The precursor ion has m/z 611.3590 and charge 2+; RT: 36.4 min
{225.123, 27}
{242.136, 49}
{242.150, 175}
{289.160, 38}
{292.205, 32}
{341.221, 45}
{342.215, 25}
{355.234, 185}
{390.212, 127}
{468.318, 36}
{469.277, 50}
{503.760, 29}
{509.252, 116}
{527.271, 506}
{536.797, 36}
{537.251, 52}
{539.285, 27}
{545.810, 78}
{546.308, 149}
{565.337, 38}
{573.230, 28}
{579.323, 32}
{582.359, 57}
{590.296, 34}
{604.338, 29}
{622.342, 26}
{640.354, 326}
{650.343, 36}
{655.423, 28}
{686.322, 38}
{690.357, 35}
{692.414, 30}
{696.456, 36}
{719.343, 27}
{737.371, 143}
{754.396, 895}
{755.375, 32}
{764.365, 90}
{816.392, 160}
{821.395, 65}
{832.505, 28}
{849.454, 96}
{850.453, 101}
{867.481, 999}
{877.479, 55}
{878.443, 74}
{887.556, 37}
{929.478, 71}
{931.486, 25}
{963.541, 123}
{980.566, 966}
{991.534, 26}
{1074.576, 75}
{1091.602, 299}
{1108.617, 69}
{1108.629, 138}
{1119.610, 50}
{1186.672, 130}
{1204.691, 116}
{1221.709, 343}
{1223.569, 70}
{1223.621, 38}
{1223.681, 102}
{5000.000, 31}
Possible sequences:
* LQILNIHTNR (confidence 0.99)
Modified residues: none; Monoisotopic mass: 1220.6990 Da; Intensity explained: 74%; Neutral mass: 1220.703 Da
Fragment annotation:
289.160 y2
390.212 y3
527.271 y4
640.354 y5
754.396 y6
867.481 y7
980.566 y8
1108.617 y9
242.150 b2
355.234 b3
468.318 b4
582.359 b5
832.505 b7
509.252 y4-H2O
622.342 y5-H2O
737.371 y6-NH3
850.453 y7-NH3
963.541 y8-NH3
1091.602 y9-NH3
545.810 y9-H2O^2
546.308 y9-NH3^2
225.123 b2-NH3
565.337 b5-NH3
1221.709 prec
341.221 ILN internal
469.277 QILN internal

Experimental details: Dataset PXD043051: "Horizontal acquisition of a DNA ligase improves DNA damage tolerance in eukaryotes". Source organism: Adineta vaga. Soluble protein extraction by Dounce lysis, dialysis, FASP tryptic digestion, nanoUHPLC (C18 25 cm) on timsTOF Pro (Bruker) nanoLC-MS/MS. Recorded for this sample: material: whole animal soluble protein extract. The protease used was trypsin. Mass spectrometer: timsTOF Pro.